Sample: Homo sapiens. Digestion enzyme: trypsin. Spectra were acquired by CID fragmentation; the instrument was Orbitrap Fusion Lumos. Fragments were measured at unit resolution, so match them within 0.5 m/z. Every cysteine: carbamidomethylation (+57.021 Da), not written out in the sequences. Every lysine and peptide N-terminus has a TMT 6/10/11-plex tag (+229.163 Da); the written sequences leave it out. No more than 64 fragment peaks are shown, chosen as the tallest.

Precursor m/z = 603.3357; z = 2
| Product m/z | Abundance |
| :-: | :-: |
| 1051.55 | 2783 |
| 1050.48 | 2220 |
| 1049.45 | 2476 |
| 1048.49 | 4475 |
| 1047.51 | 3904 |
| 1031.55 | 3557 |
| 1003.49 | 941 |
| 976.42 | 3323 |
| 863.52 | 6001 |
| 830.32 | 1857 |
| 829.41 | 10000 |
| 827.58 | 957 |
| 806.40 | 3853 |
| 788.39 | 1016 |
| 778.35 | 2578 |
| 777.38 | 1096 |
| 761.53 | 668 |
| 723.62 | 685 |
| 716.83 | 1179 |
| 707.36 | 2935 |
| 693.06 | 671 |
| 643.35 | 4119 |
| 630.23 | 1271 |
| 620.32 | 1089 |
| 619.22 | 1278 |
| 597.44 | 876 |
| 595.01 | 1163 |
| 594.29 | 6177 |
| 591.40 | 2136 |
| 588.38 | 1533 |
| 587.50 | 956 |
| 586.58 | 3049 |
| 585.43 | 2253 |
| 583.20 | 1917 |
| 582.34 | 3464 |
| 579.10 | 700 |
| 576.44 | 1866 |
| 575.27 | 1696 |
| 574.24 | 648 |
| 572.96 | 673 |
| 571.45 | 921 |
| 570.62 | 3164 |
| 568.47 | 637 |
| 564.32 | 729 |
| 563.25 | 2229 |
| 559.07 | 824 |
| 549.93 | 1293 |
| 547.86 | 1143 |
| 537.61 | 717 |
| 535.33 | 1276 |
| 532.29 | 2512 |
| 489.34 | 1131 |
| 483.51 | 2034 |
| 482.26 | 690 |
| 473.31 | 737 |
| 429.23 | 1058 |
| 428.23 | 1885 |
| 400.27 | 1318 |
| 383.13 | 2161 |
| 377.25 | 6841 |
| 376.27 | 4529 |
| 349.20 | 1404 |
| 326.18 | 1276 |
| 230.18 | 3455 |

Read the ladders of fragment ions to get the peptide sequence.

With m/z 603.3357 and charge 2+, the precursor has a neutral mass of 1204.657 Da.

y ladder as read from the C-terminus, with water plus a proton (19.018) as the base:
y 400.27: +381.25 = residues not identified by this step
y 643.35: +243.08 = a gap that fits D + Q, or E + N, or G + W, or R + S (order open)
y 829.41: +186.06 = W
From the last y ion up to MH+: 376.25 = F with the terminal +229.16

Reading the b ions from the N-terminus, with a proton (1.007) as the start:
b1 377.25: +376.24 = F with the terminal +229.16
b2 563.25: +186.00 = W
b3 620.32: +57.07 = G
b4 707.36: +87.04 = S
b5 806.40: +99.04 = V
b6 863.52: +57.12 = G
b8 1031.55: +168.03 = a gap that fits A + P (order open)
From the final b ion to the whole peptide (MH+ minus water): 156.10 = R

Partial sequence: FWGSVG[168.03]R.

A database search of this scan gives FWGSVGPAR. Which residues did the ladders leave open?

Gap 168.03 -> PA (168.090)
The whole peptide comes to 1204.656 Da, against 1204.657 measured.

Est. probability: 99%
Matched peaks: y3-NH3+ (326.18), a1+ (349.20), b1+ (377.25), y4+ (400.27), y5-NH3+ (482.26), a2+ (535.33), b2+ (563.25), b2+ 13C (564.32), y6-H2O+ (568.47), prec-H2O++ (594.29), b3+ (620.32), y7+ (643.35), b4+ (707.36), b5-H2O+ (788.39), b5+ (806.40), y8+ (829.41), y8+ 13C (830.32), b6+ (863.52), b8+ (1031.55)